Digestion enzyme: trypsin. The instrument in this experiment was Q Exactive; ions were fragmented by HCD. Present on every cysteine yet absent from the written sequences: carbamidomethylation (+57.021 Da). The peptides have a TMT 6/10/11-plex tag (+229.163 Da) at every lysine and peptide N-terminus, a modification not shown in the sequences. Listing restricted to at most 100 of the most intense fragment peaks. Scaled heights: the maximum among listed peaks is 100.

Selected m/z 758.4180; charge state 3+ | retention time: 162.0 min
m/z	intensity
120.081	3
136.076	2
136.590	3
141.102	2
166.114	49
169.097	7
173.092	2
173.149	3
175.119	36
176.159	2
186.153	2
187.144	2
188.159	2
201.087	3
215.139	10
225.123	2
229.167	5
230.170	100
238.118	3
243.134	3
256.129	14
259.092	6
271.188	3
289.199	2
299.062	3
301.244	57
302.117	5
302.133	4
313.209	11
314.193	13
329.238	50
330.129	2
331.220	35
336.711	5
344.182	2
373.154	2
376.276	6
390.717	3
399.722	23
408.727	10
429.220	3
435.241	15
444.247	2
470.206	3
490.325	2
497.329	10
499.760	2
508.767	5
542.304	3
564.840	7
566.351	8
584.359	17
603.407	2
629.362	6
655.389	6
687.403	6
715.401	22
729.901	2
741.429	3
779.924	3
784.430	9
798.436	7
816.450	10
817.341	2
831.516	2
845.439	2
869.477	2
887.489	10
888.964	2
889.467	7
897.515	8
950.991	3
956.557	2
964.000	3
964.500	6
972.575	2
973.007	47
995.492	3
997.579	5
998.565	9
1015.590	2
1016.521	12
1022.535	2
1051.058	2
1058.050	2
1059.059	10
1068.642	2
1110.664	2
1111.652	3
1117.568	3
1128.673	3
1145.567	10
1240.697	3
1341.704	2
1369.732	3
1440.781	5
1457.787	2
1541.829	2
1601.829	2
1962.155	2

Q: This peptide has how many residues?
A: Its length is 18 residues.

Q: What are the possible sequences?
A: VPASMTAEELTLEILDRR
P(correct): 0.99

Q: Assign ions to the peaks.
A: 141.102 -> internal-PA-CO; 166.114 -> y2 2+; 169.097 -> internal-PA; 173.092 -> internal-TA; 175.119 -> y1; 187.144 -> internal-LT-CO; 201.087 -> internal-AE; 215.139 -> internal-LT; 225.123 -> internal-EL-H2O; 230.170 -> whole tag; 238.118 -> internal-PAS-H2O; 243.134 -> internal-EL; 256.129 -> internal-PAS; 259.092 -> internal-EE; 301.244 -> a1; 302.133 -> internal-TAE; 313.209 -> y2-H2O; 314.193 -> y2-NH3; 329.238 -> b1; 330.129 -> internal-AEE; 331.220 -> y2; 336.711 -> y5 2+; 344.182 -> internal-ELT; 429.220 -> y3-NH3; 497.329 -> b3; 542.304 -> y4-NH3; 564.840 -> y9 2+; 566.351 -> b4-H2O; 584.359 -> b4; 629.362 -> y10 2+; 655.389 -> y5-NH3; 687.403 -> a5; 715.401 -> b5; 779.924 -> y13 2+; 784.430 -> y6-NH3; 798.436 -> b6-H2O; 816.450 -> b6; 845.439 -> y14 2+; 869.477 -> b7-H2O; 887.489 -> b7; 888.964 -> y15 2+; 897.515 -> y7-NH3; 964.000 -> y17-H2O 2+; 964.500 -> y17-NH3 2+; 973.007 -> y17 2+; 997.579 -> y8-H2O; 998.565 -> y8-NH3; 1015.590 -> y8; 1016.521 -> b8; 1110.664 -> y9-H2O; 1111.652 -> y9-NH3; 1117.568 -> a9; 1128.673 -> y9; 1145.567 -> b9; 1240.697 -> y10-NH3; 1369.732 -> y11-NH3; 1440.781 -> y12-NH3; 1457.787 -> y12; 1541.829 -> y13-NH3; 1601.829 -> b13